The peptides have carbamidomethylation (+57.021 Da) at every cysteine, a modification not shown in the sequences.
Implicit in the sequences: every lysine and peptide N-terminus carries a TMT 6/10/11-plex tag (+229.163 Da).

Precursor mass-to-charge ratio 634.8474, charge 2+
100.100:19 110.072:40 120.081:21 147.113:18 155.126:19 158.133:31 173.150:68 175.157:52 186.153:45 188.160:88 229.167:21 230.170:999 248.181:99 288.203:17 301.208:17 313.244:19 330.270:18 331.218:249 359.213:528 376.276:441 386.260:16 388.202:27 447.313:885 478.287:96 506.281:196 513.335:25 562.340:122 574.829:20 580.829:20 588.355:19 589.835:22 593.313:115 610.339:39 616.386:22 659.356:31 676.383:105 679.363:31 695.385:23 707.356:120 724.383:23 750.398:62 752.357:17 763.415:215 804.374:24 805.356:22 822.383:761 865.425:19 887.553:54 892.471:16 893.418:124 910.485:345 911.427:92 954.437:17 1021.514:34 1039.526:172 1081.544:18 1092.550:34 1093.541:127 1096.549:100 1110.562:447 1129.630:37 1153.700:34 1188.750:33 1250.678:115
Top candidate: EFSNDAK
Posterior probability: 99%
Alternatives: none
Modifications: only the fixed ones
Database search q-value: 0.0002
Order taken from the database: none
Annotation:
376.276	y1
447.313	y2
562.340	y3
676.383	y4
763.415	y5
910.485	y6
359.213	b1
506.281	b2
593.313	b3
707.356	b4
822.383	b5
893.418	b6
659.356	y4-NH3
892.471	y6-H2O
804.374	b5-H2O
805.356	b5-NH3
331.218	a1
478.287	a2
679.363	a4
865.425	a6
120.081	imm(F)
230.170	whole tag

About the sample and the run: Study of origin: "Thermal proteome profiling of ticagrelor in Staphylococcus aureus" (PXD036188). organism=Staphylococcus aureus. Experimental condition: tmt mix: ticagrelor doses and temperatures (2D thermal proteome profiling). Digested with trypsin. Which instrument? Q Exactive.